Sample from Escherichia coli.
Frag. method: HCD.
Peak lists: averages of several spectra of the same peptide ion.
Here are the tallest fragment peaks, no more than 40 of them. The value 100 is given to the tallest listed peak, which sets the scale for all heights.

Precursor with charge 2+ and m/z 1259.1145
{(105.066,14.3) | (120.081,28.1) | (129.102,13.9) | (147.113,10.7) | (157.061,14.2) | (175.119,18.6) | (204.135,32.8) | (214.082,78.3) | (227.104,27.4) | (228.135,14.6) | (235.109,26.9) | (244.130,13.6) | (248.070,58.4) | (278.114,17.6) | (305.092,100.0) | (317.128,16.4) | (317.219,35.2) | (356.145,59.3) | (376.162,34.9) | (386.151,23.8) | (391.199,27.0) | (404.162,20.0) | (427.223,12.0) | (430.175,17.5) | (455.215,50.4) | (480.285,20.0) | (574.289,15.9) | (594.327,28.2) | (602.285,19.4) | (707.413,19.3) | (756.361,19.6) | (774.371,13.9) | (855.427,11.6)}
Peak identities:
120.081	imm F
129.102	y1-H2O
147.113	y1
204.135	y2
244.130	int(GVS)
248.070	b2
305.092	b3
317.128	int(C[Carbamidomethyl]GV)
317.219	y3
356.145	int(PEE)
376.162	a4
386.151	b4-H2O
391.199	int(GVSF)
404.162	b4
455.215	int(PEEV)
480.285	y4
602.285	int(PEEVF)
Possible sequences:
1) SC[Carbamidomethyl]GVSFLDAPEEVFATVLN[Deamidated]YLGK, probability 90%
Formula: C114H173N25O37S; Calculated monoisotopic mass: 2516.2145 Da; Residues the ladder does not order: S1-C2, S5-N19